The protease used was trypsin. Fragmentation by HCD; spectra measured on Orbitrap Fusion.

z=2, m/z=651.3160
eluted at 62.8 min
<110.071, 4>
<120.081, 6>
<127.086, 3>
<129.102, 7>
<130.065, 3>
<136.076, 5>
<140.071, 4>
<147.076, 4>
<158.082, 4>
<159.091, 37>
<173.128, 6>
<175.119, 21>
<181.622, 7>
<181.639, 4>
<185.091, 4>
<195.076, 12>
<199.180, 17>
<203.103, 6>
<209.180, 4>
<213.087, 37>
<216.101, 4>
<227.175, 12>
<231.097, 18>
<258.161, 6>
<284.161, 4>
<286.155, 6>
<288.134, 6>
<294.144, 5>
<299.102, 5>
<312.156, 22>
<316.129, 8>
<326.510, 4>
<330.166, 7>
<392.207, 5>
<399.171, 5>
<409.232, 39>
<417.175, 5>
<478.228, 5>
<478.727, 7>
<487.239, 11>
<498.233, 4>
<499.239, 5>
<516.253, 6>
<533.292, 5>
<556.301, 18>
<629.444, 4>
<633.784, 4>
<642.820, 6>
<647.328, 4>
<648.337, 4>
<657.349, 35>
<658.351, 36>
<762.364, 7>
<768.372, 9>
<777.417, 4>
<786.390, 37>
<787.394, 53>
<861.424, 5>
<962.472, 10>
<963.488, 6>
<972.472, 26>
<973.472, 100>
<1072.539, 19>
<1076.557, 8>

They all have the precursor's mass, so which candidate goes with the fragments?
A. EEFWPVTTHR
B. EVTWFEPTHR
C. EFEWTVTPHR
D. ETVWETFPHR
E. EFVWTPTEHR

ETVWETFPHR, candidate D.

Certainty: 0.99
Identified fragments: 409.232 -> y3+; 159.091 -> imm(W); 213.087 -> b2-H2O+; 786.390 -> y6+; 657.349 -> y5+; 972.472 -> y7+; 312.156 -> b3-H2O+; 175.119 -> y1+; 231.097 -> b2+; 556.301 -> y4+; 768.372 -> y6-H2O+; 316.129 -> int. WE; 330.166 -> b3+; 203.103 -> a2+; 516.253 -> b4+; 120.081 -> imm(F); 258.161 -> int. VW-CO; 286.155 -> int. VW; 288.134 -> int. WE-CO; 392.207 -> y3-NH3+; 399.171 -> int. WET-H2O; 478.228 -> y7-NH3++; 417.175 -> int. WET; 110.071 -> imm(H); 498.233 -> b4-H2O+